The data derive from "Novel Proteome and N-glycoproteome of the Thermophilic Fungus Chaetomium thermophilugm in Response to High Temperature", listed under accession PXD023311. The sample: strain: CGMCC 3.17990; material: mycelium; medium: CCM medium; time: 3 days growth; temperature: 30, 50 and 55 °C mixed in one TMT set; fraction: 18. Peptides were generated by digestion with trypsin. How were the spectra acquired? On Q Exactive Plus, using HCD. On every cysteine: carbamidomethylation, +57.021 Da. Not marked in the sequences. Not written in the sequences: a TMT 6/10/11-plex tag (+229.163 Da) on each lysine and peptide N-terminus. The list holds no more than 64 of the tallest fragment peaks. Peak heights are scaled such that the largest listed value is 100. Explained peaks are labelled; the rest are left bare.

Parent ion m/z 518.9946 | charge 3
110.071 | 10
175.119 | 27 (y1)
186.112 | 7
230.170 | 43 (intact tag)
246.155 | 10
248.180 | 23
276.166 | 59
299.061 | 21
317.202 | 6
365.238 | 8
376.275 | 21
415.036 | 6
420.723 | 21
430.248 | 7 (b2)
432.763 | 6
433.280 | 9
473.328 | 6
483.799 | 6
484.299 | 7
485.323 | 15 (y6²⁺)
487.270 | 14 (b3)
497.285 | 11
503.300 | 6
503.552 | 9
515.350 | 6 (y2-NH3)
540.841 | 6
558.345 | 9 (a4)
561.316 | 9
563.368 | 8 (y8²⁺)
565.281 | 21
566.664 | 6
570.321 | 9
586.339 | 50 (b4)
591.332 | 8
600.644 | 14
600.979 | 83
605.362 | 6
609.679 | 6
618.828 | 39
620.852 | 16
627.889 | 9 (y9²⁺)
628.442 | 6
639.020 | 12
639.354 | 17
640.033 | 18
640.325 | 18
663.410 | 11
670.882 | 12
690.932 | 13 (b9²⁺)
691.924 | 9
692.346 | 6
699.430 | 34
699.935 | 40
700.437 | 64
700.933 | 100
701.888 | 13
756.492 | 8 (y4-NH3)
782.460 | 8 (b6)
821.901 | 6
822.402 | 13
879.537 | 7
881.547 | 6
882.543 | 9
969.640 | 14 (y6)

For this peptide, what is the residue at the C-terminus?
The residue is arginine (R).

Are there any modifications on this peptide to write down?
Nope.

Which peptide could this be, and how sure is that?
AEGVPVQLKR
Chance of being right: 99%
Alternatives: none in contention

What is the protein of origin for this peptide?
60S ribosomal protein l21-like protein (CTHT_0011760, G0S0Z3, Chaetomium thermophilum), residues 121 to 130.

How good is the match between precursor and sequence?
Against the calculated m/z of 518.9959, the error is -2.5 ppm.

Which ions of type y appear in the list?
y1, y6, y8 and y9.